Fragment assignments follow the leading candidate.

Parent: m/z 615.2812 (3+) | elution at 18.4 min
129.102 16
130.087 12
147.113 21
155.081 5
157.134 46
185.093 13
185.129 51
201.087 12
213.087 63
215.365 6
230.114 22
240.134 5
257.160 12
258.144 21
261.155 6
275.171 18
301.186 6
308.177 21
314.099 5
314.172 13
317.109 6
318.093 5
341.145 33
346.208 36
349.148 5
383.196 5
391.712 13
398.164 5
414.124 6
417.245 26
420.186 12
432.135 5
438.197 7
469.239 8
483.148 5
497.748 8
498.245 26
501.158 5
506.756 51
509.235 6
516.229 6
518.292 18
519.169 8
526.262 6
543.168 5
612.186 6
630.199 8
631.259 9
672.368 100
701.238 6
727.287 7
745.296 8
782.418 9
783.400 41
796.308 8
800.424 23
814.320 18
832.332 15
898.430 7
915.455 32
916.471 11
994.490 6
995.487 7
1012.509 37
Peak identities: 147.11 (y1 +K), 275.17 (y2 +Q), 346.21 (y3 +A), 417.25 (y4 +A), 518.29 (y5 +T), 308.18 (y6++ +P), 672.37 (y7 +G), 800.42 (y8 +Q), 915.46 (y9 +D), 1012.51 (y10 +P), 506.76 (y10++), 185.13 (b2 +LA), 314.17 (b3 +E), 516.23 (b5 +SD), 631.26 (b6 +D), 745.30 (b8 +GG), 832.33 (b9 +S), 129.10 (y1-H2O), 130.09 (y1-NH3), 257.16 (y2-H2O), 258.14 (y2-NH3), 782.42 (y8-H2O), 783.40 (y8-NH3), 391.71 (y8-H2O++), 898.43 (y9-NH3), 994.49 (y10-H2O), 995.49 (y10-NH3), 497.75 (y10-H2O++), 498.25 (y10-NH3++), 383.20 (b4-H2O), 727.29 (b8-H2O), 814.32 (b9-H2O), 157.13 (a2), 155.08 (int GP), 185.09 (int SP), 201.09 (int AE), 213.09 (int PD), 317.11 (int DGGS), 318.09 (int SDD), 341.15 (int PDQ), 398.16 (int PDQG), 469.24 (int PTAAQ)
Shortlist:
1. LAESDDGGSPDQGPTAAQK (near certain, 99%)
PTMs: none | Chemical formula: C74H118N22O33 | Bond coverage: 15 of 18 | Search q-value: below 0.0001 | Source protein: Branched-chain amino acid ABC transporter (FRAAL0725, Q0RSR2) | Location: 64-82 | Taxon: Frankia alni | Stretches of unproven order: L1-A2, S4-D5

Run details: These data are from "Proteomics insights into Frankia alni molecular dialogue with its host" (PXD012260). Organism(s): Frankia alni ACN14a. Conditions of this sample: strain: ACN14a. Protease for the digest: trypsin. Spectra were acquired on Q Exactive.